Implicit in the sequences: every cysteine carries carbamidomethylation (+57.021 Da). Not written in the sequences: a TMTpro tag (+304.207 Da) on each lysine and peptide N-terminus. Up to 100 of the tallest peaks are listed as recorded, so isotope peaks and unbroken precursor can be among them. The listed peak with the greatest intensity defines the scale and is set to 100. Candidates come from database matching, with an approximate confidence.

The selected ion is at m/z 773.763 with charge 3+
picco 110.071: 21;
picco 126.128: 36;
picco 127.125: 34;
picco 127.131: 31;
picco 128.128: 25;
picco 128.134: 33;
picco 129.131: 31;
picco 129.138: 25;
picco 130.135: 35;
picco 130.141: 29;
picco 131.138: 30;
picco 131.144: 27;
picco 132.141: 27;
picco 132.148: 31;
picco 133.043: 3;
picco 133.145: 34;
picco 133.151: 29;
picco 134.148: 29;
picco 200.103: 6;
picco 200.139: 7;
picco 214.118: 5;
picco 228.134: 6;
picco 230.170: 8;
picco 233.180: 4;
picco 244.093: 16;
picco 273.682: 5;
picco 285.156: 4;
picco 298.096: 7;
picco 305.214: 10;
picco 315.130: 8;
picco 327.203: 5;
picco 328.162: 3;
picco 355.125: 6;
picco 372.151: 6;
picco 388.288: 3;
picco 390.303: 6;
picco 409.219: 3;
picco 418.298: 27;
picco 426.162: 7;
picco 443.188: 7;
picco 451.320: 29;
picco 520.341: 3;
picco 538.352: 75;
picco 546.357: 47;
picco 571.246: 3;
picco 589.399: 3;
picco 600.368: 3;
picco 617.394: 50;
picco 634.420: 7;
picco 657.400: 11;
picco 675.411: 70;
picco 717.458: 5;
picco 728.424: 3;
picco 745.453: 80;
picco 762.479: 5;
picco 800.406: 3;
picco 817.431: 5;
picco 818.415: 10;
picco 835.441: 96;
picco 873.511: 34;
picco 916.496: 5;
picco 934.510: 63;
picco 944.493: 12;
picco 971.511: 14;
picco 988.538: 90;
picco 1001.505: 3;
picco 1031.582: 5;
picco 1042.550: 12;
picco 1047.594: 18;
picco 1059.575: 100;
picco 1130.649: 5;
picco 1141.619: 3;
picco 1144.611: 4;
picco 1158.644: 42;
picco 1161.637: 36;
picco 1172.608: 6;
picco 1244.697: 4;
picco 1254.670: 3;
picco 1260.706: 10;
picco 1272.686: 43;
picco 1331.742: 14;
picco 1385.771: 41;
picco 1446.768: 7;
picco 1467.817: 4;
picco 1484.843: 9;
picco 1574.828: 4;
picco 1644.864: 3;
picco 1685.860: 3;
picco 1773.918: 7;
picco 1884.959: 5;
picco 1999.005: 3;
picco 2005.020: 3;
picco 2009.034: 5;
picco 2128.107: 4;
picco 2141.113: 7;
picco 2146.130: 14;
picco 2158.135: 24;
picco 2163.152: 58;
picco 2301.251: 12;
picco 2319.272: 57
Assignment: LQAQQDAVNIVCHSK
Certainty: 99%
Intensity explained: 90% | Stretches of unproven order: none
Peak identities: [(451.320, "y(1)"), (538.352, "y(2)"), (675.411, "y(3)"), (835.441, "y(4)"), (934.510, "y(5)"), (1047.594, "y(6)"), (1161.637, "y(7)"), (1260.706, "y(8)"), (1331.742, "y(9)"), (1446.768, "y(10)"), (1574.828, "y(11)"), (1773.918, "y(13)"), (418.298, "b(1)"), (546.357, "b(2)"), (617.394, "b(3)"), (745.453, "b(4)"), (873.511, "b(5)"), (988.538, "b(6)"), (1059.575, "b(7)"), (1158.644, "b(8)"), (1272.686, "b(9)"), (1385.771, "b(10)"), (1484.843, "b(11)"), (1644.864, "b(12)"), (520.341, "y(2)-H2O"), (657.400, "y(3)-H2O"), (817.431, "y(4)-H2O"), (818.415, "y(4)-NH3"), (409.219, "y(4)-H2O(2+)"), (916.496, "y(5)-H2O"), (1144.611, "y(7)-NH3"), (1685.860, "y(12)-NH3"), (1884.959, "y(14)-NH3"), (600.368, "b(3)-NH3"), (728.424, "b(4)-NH3"), (971.511, "b(6)-NH3"), (1042.550, "b(7)-NH3"), (1141.619, "b(8)-NH3"), (1254.670, "b(9)-H2O"), (1467.817, "b(11)-NH3"), (390.303, "a(1)"), (589.399, "a(3)"), (717.458, "a(4)"), (1031.582, "a(7)"), (1130.649, "a(8)"), (1244.697, "a(9)"), (2319.272, "parent"), (200.103, "int. QA"), (200.139, "int. NI-CO"), (214.118, "int. VN"), (228.134, "int. NI"), (244.093, "int. QD"), (285.156, "int. AVN"), (298.096, "int. CH"), (315.130, "int. QDA"), (327.203, "int. VNI"), (328.162, "int. QAQ"), (372.151, "int. QQD"), (443.188, "int. AQQD"), (110.071, "immonium H"), (133.043, "immonium C(cam)"), (305.214, "tag ion"), (126.128, "reporter ion"), (127.125, "reporter ion"), (127.131, "reporter ion"), (128.128, "reporter ion"), (128.134, "reporter ion"), (129.131, "reporter ion"), (129.138, "reporter ion"), (130.135, "reporter ion"), (130.141, "reporter ion"), (131.138, "reporter ion"), (131.144, "reporter ion"), (132.141, "reporter ion"), (132.148, "reporter ion"), (133.145, "reporter ion"), (133.151, "reporter ion"), (134.148, "reporter ion")]

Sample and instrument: The analysed material came from Rattus norvegicus. Peptides were produced with trypsin as the protease. Source instrument: Q Exactive HF.